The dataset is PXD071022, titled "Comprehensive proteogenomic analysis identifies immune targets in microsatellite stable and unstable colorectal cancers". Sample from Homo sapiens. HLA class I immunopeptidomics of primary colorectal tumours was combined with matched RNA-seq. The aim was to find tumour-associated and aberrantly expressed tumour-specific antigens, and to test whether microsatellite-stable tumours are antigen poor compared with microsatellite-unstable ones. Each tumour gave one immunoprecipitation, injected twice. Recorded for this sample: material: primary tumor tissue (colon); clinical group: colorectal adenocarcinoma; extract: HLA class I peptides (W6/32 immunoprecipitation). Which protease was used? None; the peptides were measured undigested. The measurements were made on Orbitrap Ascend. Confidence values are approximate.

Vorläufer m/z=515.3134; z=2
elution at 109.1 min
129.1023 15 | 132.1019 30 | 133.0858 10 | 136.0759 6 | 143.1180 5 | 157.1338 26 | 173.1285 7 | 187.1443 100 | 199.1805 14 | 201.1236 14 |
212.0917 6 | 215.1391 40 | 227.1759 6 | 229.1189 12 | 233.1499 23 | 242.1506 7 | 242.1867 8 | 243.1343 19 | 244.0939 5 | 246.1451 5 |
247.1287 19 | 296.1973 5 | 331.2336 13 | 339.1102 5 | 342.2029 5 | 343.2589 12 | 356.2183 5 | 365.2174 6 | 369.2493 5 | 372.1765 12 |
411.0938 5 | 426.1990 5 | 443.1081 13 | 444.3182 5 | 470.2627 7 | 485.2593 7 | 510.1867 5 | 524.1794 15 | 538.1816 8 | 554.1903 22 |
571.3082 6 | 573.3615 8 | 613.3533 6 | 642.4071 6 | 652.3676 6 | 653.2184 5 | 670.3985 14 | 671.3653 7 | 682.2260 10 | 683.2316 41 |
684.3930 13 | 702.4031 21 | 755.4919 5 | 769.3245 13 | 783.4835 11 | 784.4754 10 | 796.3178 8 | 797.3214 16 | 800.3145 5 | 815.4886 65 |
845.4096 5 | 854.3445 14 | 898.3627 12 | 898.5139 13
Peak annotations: 132.1019 = y1 +L; 331.2336 = y3 +KA; 444.3182 = y4 +L; 573.3615 = y5 +E; 702.4031 = y6 +E; 815.4886 = y7 +I; 215.1391 = b2 +TL; 684.3930 = y6-H2O; 187.1443 = a2; 356.2183 = int. LIE; 372.1765 = int. IEE; 485.2593 = int. LIEE
Peptide matches:
1) TLIEELKAL (prob. 0.50)
2) TLLEEIKAL (prob. 0.50)
I/L variants: identical fragment masses.
Precursor neutral mass: 1028.612 Da